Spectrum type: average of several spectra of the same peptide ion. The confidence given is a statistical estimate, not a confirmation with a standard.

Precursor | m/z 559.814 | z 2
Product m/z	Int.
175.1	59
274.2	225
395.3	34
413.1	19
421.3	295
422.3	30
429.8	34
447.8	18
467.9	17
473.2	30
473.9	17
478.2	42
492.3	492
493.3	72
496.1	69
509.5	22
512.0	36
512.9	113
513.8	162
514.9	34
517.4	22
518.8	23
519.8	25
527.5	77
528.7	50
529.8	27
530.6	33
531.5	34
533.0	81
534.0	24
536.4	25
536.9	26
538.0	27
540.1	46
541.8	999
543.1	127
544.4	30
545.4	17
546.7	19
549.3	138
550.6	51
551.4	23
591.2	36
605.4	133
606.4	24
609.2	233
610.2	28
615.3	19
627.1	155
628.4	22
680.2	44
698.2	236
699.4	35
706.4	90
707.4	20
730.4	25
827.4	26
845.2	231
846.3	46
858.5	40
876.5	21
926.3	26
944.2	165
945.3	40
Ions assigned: 175.1 is y1; 274.2 is y2; 421.3 is y3; 492.3 is y4; 605.4 is y5; 706.4 is y6; 627.1 is b6; 698.2 is b7; 845.2 is b8; 876.5 is y8-H2O; 609.2 is b6-H2O; 827.4 is b8-H2O; 422.3 is y3 iso1; 493.3 is y4 iso1; 606.4 is y5 iso1; 610.2 is b6-H2O iso1; 707.4 is y6 iso1; 846.3 is b8 iso1
Candidate: E[Glu->pyro-Glu]ISTTIAFVR (99%)
Modified residues: cyclisation to pyroglutamate on E1; Calculated monoisotopic mass: 1117.6132 Da; Protein's organism: Escherichia coli

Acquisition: The specimen is from Escherichia coli. These are CID spectra. MS2 resolution: low (0.5 m/z tolerance).